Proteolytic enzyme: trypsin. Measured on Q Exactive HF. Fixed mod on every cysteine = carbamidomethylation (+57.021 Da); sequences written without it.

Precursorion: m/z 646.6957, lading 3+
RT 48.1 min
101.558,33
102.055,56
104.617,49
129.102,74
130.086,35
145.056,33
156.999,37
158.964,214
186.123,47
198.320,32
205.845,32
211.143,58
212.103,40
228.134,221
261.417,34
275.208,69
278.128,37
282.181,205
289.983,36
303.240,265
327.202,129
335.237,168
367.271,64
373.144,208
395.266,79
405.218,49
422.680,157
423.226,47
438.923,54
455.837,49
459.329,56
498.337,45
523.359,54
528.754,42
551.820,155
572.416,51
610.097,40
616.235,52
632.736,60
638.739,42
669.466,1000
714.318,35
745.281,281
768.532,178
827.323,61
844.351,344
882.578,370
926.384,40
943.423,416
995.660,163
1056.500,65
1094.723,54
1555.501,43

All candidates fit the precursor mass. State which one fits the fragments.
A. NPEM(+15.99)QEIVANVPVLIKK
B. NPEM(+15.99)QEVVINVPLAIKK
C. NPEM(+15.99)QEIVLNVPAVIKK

Selected: B, NPEM(+15.99)QEVVINVPLAIKK. Totals of matched b and y ions: 4 for A, 16 for B and 4 for C.

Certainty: 0.95
Peak annotations: 669.466 (y6) | 943.423 (b8) | 882.578 (y8) | 844.351 (b7) | 745.281 (b6) | 228.134 (internal IN) | 282.181 (internal PLA) | 768.532 (y7) | 335.237 (y6^2) | 995.660 (y9) | 327.202 (internal VIN) | 395.266 (internal PLAI) | 129.102 (y1-H2O) | 275.208 (y2) | 1056.500 (b9) | 827.323 (b7-NH3) | 211.143 (internal PL) | 102.055 (imm(E)) | 459.329 (y4) | 1094.723 (y10) | 523.359 (internal PLAIK) | 616.235 (b5) | 572.416 (y5) | 498.337 (y9^2) | 212.103 (b2) | 926.384 (b8-NH3) | 130.086 (y1-NH3)